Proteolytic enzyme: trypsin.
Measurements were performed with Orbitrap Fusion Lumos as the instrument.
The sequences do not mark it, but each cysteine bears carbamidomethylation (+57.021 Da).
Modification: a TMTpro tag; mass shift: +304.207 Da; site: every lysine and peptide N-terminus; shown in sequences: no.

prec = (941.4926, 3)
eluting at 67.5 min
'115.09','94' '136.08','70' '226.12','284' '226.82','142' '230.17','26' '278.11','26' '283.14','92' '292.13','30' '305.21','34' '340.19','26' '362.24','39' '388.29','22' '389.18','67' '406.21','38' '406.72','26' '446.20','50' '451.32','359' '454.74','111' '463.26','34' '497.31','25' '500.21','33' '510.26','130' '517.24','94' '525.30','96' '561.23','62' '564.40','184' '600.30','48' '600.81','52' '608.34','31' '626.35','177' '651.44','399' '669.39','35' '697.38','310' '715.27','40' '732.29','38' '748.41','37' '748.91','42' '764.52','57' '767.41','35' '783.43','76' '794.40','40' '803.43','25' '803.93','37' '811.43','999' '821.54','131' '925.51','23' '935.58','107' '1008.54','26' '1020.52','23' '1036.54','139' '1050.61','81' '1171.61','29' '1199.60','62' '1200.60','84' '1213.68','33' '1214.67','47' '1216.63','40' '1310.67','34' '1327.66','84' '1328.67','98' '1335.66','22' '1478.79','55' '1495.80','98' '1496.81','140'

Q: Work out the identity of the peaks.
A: 451.32 (y1) | 564.40 (y2) | 651.44 (y3) | 764.52 (y4) | 821.54 (y5) | 935.58 (y6) | 1050.61 (y7) | 1213.68 (y8) | 1495.80 (y11) | 748.41 (y11^2+) | 362.24 (b1) | 525.30 (b2) | 626.35 (b3) | 697.38 (b4) | 811.43 (b5) | 1036.54 (b7) | 1199.60 (b8) | 1327.66 (b9) | 1478.79 (y11-NH3) | 803.43 (y12-H2O^2+) | 608.34 (b3-H2O) | 794.40 (b5-NH3) | 497.31 (a2) | 669.39 (a4) | 783.43 (a5) | 1008.54 (a7) | 1171.61 (a8) | 226.12 (int. PQ) | 278.11 (int. NY) | 283.14 (int. ANP) | 292.13 (int. QY) | 389.18 (int. PQY) | 446.20 (int. PANY) | 517.24 (int. PQYQ) | 561.23 (int. PANYD) | 136.08 (imm. Y) | 305.21 (tag ion) | 748.91 (y11^2+ isotope) | 803.93 (y12-H2O^2+ isotope) | 1200.60 (b8 isotope) | 1214.67 (y8 isotope) | 1328.67 (b9 isotope) | 1496.81 (y11 isotope)

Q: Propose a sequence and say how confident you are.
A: GYTANPQYQPANYDNGLSLK
Posterior probability: 0.99